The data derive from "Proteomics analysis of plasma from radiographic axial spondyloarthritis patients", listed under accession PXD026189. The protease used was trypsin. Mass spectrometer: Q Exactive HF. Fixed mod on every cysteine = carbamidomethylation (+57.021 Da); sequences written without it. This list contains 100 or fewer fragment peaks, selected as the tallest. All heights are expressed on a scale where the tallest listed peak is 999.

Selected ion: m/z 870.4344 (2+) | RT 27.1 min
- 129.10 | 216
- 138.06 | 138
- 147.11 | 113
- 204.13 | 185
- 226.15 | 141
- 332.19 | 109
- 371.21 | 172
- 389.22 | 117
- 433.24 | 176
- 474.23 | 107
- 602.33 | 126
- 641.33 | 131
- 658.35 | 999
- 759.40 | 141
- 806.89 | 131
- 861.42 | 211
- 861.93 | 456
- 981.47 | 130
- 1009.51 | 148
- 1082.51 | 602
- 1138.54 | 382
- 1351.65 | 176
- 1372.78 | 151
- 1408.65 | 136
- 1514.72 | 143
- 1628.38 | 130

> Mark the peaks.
[(147.11, "y1"), (204.13, "y2"), (332.19, "y3"), (433.24, "y4"), (658.35, "y6"), (759.40, "y7"), (1009.51, "y9"), (1138.54, "y10"), (1351.65, "y12"), (1514.72, "y13"), (226.15, "b2"), (389.22, "b3"), (602.33, "b5"), (981.47, "b8"), (1082.51, "b9"), (1408.65, "b12"), (129.10, "y1-H2O"), (641.33, "y6-NH3"), (371.21, "b3-H2O"), (861.42, "prec-H2O 2+"), (861.93, "prec-NH3 2+"), (474.23, "PYNV internal")]

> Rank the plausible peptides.
KPYNVESYTPQTQGK
Match confidence: 99%

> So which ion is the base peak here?
m/z 658.35: y6, the last 6 residues (PQTQGK), charge 1+.

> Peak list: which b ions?
b2, b3, b5, b8, b9 and b12.

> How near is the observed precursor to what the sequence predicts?
m/z calculated: 870.4336. Resulting error: +0.9 ppm.

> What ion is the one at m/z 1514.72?
That's y13 at m/z 1514.72, in other words the last 13 residues (YNVESYTPQTQGK), charge 1+.